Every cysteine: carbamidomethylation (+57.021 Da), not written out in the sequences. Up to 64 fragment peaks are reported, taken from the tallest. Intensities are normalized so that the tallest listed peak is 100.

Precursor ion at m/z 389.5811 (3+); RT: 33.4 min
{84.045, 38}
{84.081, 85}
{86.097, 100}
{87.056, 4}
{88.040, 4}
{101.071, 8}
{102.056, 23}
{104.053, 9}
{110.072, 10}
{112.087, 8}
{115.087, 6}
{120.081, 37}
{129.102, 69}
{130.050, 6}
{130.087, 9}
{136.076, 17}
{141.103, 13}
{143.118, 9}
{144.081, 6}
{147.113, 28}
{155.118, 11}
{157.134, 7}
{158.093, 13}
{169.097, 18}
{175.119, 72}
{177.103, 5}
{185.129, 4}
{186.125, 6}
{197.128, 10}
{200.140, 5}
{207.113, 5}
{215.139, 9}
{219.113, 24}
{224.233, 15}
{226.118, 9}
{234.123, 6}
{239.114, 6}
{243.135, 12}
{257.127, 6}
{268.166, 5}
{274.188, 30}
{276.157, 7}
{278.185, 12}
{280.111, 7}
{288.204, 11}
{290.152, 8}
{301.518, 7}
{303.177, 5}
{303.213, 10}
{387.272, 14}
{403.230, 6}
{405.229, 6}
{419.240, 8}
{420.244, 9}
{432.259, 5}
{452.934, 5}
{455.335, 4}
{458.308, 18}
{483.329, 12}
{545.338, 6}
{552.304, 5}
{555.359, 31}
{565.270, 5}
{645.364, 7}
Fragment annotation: 84.045 is imm. E-H2O, 84.081 is imm. K-NH3, 86.097 is imm. L/I, 102.056 is imm. E, 112.087 is imm. R-NH3, 158.093 is y1-NH3, 175.119 is y1, 268.166 is int(PAV), 278.185 is y5(2+), 288.204 is y2, 387.272 is y3, 405.229 is y8-NH3(2+), 455.335 is a5, 458.308 is y4, 483.329 is b5, 555.359 is y5
Peptide candidates:
1. KVLAAEPAVLR, 99%
Elemental formula: C53H95N15O14
Mass error: +2.7 ppm
Share of listed intensity explained: 46%
Cleavages seen: 6 of 10
Residues whose order the peaks leave open: K1-A5

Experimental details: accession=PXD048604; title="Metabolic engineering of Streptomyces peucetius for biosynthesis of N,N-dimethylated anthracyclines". Derived from Streptomyces peucetius subsp. caesius. The digest was prepared with trypsin. Tandem mass spectra were obtained on Q Exactive HF by means of HCD fragmentation.